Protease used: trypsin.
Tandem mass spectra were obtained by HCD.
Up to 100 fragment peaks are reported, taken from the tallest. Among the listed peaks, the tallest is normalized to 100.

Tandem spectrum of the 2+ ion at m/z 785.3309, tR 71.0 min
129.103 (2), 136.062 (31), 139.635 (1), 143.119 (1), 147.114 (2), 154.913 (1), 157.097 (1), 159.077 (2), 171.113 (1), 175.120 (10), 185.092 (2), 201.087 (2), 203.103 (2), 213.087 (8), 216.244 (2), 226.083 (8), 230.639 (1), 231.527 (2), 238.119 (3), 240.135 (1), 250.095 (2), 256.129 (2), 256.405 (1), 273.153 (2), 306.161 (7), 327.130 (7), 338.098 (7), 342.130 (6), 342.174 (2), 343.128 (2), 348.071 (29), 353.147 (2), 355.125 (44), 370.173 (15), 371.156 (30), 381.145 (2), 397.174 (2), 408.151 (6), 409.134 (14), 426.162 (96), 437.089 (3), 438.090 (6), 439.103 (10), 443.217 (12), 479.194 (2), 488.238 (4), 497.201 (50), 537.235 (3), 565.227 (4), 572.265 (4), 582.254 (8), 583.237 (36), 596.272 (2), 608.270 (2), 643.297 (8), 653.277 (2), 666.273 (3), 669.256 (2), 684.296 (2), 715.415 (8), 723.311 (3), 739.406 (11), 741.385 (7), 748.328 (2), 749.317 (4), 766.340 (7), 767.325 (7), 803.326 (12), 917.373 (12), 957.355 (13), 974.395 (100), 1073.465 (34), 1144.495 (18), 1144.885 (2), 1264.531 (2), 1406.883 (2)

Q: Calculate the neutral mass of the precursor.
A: A neutral mass of 1568.647 Da follows from (m/z − 1.00728) × 2.

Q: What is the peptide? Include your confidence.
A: (-17.03)-QNEAAVGNC(+57.02)AEHMR (confidence 99%)

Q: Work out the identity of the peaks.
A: 175.120: y1 | 306.161: y2 | 443.217: y3 | 572.265: y4 | 643.297: y5 | 803.326: y6 | 917.373: y7 | 974.395: y8 | 1073.465: y9 | 537.235: y9 2+ | 1144.495: y10 | 608.270: y11 2+ | 226.083: b2 | 355.125: b3 | 426.162: b4 | 497.201: b5 | 596.272: b6 | 767.325: b8 | 957.355: y8-NH3 | 338.098: b3-NH3 | 408.151: b4-H2O | 409.134: b4-NH3 | 479.194: b5-H2O | 749.317: b8-H2O | 327.130: a3 | 129.103: internal VG-CO | 143.119: internal AV-CO | 157.097: internal VG | 171.113: internal AV | 201.087: internal EA